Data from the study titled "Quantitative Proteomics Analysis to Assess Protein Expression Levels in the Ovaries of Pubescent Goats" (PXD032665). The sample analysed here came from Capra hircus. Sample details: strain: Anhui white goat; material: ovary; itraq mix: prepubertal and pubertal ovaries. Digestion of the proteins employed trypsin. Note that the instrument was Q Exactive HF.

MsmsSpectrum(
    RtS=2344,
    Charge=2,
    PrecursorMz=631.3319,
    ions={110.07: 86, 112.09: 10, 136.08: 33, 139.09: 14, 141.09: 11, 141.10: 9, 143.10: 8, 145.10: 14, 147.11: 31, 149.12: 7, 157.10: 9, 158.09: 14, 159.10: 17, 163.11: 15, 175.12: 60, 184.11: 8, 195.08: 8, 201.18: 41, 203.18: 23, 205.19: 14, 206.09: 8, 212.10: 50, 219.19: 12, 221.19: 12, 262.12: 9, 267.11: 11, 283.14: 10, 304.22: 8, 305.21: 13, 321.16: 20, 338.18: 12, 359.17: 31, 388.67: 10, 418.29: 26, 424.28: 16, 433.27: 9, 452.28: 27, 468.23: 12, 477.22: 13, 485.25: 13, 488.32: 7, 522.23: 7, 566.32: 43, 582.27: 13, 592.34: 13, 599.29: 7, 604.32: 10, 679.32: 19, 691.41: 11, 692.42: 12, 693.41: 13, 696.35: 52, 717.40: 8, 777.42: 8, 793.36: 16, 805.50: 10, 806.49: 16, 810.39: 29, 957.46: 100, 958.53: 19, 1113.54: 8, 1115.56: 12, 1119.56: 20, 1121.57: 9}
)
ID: [iTRAQ8plex]-FNPNFYR - 0.99
Monoisotopic mass: 1260.6558 Da | Bonds covered: 6 of 6 | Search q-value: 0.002 | Order taken from the database: none
Assigned peaks:
112.09 immonium R-NH3
136.08 immonium Y
158.09 y1-NH3
175.12 y1
321.16 y2-NH3
338.18 y2
359.17 internal PNF
424.28 a1
452.28 b1
468.23 y3-NH3
485.25 y3
522.23 internal PNFY
566.32 b2
582.27 y4-NH3
599.29 y4
679.32 y5-NH3
696.35 y5
777.42 b4
793.36 y6-NH3
810.39 y6